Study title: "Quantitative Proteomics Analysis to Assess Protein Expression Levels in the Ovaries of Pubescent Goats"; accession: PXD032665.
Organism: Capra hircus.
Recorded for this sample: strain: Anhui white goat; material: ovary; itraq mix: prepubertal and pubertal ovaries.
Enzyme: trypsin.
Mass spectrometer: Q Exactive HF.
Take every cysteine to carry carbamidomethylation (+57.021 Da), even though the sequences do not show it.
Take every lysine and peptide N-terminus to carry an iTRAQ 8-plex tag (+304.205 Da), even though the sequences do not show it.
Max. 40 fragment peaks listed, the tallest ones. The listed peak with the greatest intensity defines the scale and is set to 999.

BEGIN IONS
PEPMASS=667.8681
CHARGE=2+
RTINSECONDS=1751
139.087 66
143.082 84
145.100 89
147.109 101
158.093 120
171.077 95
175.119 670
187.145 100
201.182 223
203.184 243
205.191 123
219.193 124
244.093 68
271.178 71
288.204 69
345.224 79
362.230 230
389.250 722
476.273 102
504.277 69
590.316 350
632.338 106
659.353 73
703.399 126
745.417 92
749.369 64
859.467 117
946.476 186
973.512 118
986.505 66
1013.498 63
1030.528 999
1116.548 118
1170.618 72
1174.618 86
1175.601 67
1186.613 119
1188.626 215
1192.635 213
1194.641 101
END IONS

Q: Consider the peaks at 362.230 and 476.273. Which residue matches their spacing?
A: That is a gap of 114.043, so it matches asparagine (N) (residue mass 114.043).

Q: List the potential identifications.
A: GNNLQDTLR
How sure: secure, 99%

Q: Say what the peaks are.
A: 175.119 y1; 288.204 y2; 389.250 y3; 504.277 y4; 632.338 y5; 745.417 y6; 859.467 y7; 973.512 y8; 362.230 b1; 476.273 b2; 590.316 b3; 703.399 b4; 946.476 b6; 158.093 y1-NH3; 271.178 y2-NH3; 1030.528 b7-NH3; 659.353 precursor-NH3^2; 244.093 internal QD

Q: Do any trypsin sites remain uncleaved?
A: Missed sites: 0.

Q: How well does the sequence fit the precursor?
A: Since the calculated m/z is 667.8701, the error works out to -3.0 ppm.